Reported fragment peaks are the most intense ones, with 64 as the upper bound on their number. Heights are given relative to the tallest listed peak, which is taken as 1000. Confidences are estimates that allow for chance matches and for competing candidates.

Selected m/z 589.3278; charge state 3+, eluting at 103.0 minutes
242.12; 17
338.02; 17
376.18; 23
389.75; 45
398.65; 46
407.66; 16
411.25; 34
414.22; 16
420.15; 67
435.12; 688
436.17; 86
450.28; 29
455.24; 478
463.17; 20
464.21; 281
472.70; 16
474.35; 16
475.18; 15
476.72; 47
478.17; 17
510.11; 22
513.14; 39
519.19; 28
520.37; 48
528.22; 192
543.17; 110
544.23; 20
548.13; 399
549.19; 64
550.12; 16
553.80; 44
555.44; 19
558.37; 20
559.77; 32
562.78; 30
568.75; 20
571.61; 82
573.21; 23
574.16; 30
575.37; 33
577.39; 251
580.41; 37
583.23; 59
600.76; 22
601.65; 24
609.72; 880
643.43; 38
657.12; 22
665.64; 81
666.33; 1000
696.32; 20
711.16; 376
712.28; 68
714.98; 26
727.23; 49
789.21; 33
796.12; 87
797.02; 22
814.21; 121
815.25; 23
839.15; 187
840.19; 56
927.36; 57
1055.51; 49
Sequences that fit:
1) (tmt)-LAEPSSLQYLPYR, probability 99%
Elemental formula: C79[13C]4H129N18[15N]O23 | Monoisotopic mass: 1764.9613 Da | Backbone bonds with an ion: 9 of 12 | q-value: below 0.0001 | Protein: 3-hydroxy-3-methylglutaryl-coenzyme A reductase (Hmgcr, Q01237) | Organism: Mus musculus | Measured neutral mass: 1764.962 Da | Order not fixed by the main ion series: L1-E3, P4-S5
Peak assignments: 666.33: b10(2+), 609.72: b9(2+), 435.12: y3, 455.24: b7-18(2+), 548.13: y4, 711.16: y5, 464.21: b7(2+), 528.22: b8(2+), 839.15: y6, 814.21: b6, 543.17: b3, 796.12: b12(2+), 436.17: y3 iso1, 420.15: y6(2+), 549.19: y4 iso1, 927.36: b7, 840.19: y6 iso1, 1055.51: b8, 727.23: b5, 476.72: y7(2+), 815.25: b6 iso1, 544.23: b3 iso1, 338.02: y2

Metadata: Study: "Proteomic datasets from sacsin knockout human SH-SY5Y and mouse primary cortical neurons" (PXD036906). Sample organism: Mus musculus. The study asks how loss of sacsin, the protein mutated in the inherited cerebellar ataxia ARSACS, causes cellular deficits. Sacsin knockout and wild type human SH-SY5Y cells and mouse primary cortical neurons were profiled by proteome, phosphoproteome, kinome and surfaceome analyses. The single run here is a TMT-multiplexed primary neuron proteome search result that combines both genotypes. Enzyme: trypsin. Which fragmentation method? CID. The fragment scans are low resolution (about ±0.5 m/z).